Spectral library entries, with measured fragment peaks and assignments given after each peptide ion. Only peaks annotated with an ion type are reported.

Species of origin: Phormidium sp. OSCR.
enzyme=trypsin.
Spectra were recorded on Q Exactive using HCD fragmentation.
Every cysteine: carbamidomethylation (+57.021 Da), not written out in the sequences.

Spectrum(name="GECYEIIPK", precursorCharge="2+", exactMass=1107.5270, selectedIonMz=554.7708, peak_mz=np.array([84.045,84.081,86.097,102.055,129.102,130.087,133.043,136.076,147.113,159.077,187.071,226.154,244.165,293.112,347.102,357.250,406.197,453.144,566.226,599.378,762.446]), height=np.array([18,24,85,10,33,8,35,42,26,34,30,15,100,9,10,11,11,18,19,11,12]), label=["imm E-H2O","imm K-NH3","imm L/I","imm E","y1-H2O","y1-NH3","imm C(cam)","imm Y","y1","a2","b2","y2-H2O","y2","internal YE","b3","y3","internal YEI","internal ECY","internal CYEI","y5","y6"])
Confidence in the match: 99%

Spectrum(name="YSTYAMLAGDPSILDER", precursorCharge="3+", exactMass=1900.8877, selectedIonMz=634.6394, peak_mz=np.array([136.076,157.097,157.133,167.081,175.119,185.092,185.128,201.123,223.107,235.107,244.092,251.102,280.165,298.176,304.161,334.140,336.154,357.177,366.148,415.224,419.188,423.187,526.289,532.272,586.249,645.356,699.276,717.288,732.387,811.432,829.440,1001.488,1072.525]), height=np.array([38,10,6,6,21,17,9,6,8,7,11,6,6,7,88,14,10,12,7,35,16,8,7,36,6,27,7,9,39,9,100,19,12]), label=["imm Y","internal PS-CO","internal LA-CO","internal PS-H2O","y1","internal PS","internal LA","internal SI","a2","internal YA","internal AGD","b2","internal PSI-H2O","internal PSI","y2","b3-H2O","internal TYA","internal LAGD","internal YAM","y7++","y3","internal STYA","internal PSILD","y4","b5","y5","b6-H2O","b6","y6","y7-H2O","y7","y9","y10"])
Confidence in the match: 95%

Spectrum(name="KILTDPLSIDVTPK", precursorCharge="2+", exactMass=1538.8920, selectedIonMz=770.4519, peak_mz=np.array([129.102,147.113,173.128,199.180,201.123,211.143,215.139,226.155,227.175,242.186,244.165,337.258,345.214,355.271,444.280,571.346,969.560,1084.592,1096.616,1185.640,1296.728,1298.725]), height=np.array([100,10,8,14,10,8,7,9,14,11,68,8,8,12,10,31,55,17,9,26,10,28]), label=["y1-H2O","y1","internal LS-CO","internal IL-CO","internal LS","internal PL","internal LT","y2-H2O","internal IL","b2","y2","b3-H2O","y3","b3","y4","b5","y9","y10","b10","y11","b12","y12"])
Confidence in the match: 99%

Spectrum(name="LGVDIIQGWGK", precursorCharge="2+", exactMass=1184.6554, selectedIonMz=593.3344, peak_mz=np.array([84.045,84.081,86.097,101.071,129.102,143.118,147.113,171.113,204.134,215.102,270.181,272.125,385.208,447.234,498.292,558.265,575.296,688.379,801.461,916.486,1015.552,1072.573]), height=np.array([12,3,100,6,13,5,7,19,22,3,4,6,19,19,3,9,10,24,10,17,4,7]), label=["imm Q-NH3","imm K-NH3","imm L/I","imm Q","y1-H2O","a2","y1","b2","y2","internal VD","b3","internal GVD","b4","y4","b5","y5-NH3","y5","y6","y7","y8","y9","y10"])
Confidence in the match: 99%

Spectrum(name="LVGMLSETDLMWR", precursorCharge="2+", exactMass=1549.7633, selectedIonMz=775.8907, peak_mz=np.array([159.092,173.128,175.119,185.165,201.123,213.160,229.118,270.181,302.153,361.198,373.227,401.223,605.325,821.396,950.438,1037.471,1150.554,1338.620]), height=np.array([13,15,55,100,30,48,17,71,13,14,21,18,22,29,34,96,59,72]), label=["imm W","internal LS-CO","y1","a2","internal LS","b2","internal DL","b3","internal GML","y2","a4","b4","y4","y6","y7","y8","y9","y11"])
Confidence in the match: 99%

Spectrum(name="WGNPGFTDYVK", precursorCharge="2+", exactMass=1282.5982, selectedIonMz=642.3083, peak_mz=np.array([120.081,127.087,129.102,130.086,136.076,147.113,155.081,159.092,212.103,244.108,341.123,358.151,463.736,518.223,524.270,625.317,772.387,829.406,926.460,1097.516]), height=np.array([36,39,16,12,29,23,51,100,11,43,28,27,17,15,11,10,10,18,81,13]), label=["imm F","internal PG-CO","y1-H2O","y1-NH3","imm Y","y1","internal PG","imm W","internal NP","b2","b3-NH3","b3","y8++","internal PGFTD","y4","y5","y6","y7","y8","y10"])
Confidence in the match: 99%